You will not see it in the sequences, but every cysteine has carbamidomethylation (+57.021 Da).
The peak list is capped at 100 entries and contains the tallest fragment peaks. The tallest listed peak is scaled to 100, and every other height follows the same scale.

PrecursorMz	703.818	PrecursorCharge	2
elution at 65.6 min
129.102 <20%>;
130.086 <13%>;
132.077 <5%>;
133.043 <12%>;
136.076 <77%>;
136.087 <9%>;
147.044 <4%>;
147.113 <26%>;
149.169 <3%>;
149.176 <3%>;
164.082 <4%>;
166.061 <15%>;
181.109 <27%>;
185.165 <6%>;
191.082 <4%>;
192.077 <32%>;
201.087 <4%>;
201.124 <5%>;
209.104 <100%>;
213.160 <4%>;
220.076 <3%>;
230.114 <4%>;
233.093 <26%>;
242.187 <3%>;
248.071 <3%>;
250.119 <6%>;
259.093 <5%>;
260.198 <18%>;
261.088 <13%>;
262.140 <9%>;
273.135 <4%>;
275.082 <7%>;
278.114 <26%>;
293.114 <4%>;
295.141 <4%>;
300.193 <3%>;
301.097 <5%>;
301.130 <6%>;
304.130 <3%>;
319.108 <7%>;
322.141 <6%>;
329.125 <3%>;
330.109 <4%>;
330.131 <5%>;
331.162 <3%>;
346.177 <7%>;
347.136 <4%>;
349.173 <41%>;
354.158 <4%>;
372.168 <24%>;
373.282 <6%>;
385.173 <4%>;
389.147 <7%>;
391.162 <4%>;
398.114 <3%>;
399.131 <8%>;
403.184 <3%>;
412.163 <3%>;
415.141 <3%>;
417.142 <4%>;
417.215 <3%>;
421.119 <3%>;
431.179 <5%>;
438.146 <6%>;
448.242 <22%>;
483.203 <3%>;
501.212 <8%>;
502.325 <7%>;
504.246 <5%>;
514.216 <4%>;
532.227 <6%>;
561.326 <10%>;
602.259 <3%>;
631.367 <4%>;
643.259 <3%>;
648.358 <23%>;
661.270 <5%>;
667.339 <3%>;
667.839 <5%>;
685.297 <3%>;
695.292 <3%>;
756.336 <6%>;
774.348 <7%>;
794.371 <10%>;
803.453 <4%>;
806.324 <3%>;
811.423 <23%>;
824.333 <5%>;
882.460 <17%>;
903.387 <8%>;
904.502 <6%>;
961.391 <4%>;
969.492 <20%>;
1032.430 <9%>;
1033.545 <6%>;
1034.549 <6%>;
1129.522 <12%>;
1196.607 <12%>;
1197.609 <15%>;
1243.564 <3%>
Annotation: y1+ +K 147.113 | y2+ +D 262.140 | y3+ +S 349.173 | y4+ +V 448.242 | y5+ +L 561.326 | y6+ +S 648.358 | y7+ +Y 811.423 | y8+ +A 882.460 | y9+ +S 969.492 | y10+ +C 1129.522 | y11+ +N 1243.564 | b2+ +YN 278.114 | b3+ +C 438.146 | y1-H2O+ 129.102 | y1-NH3+ 130.086 | y3-H2O+ 331.162 | b2-NH3+ 261.088 | b3-NH3+ 421.119 | a2+ 250.119 | int SLV 300.193 | int CSA-H2O 301.097 | int SAY-H2O 304.130 | int CSA 319.108 | int SAY 322.141 | immonium C(cam) 133.043 | immonium Y 136.076
Leading candidate: YNCSAYSLVSDK - very strong
PTMs: only the fixed ones
Protein's organism: Fusobacterium nucleatum
Precursor neutral mass: 1405.621 Da
Stretches of unproven order: none

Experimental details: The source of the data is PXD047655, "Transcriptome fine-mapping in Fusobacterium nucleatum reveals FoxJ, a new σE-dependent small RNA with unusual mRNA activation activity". Sample from Fusobacterium nucleatum subsp. nucleatum ATCC 23726. Sample details: strain: ATCC 23726; material: cells; genome: NZ_CP028109.1. Proteolysis was carried out with trypsin. The mass spectrometer used was Orbitrap Fusion, with HCD as the fragmentation method.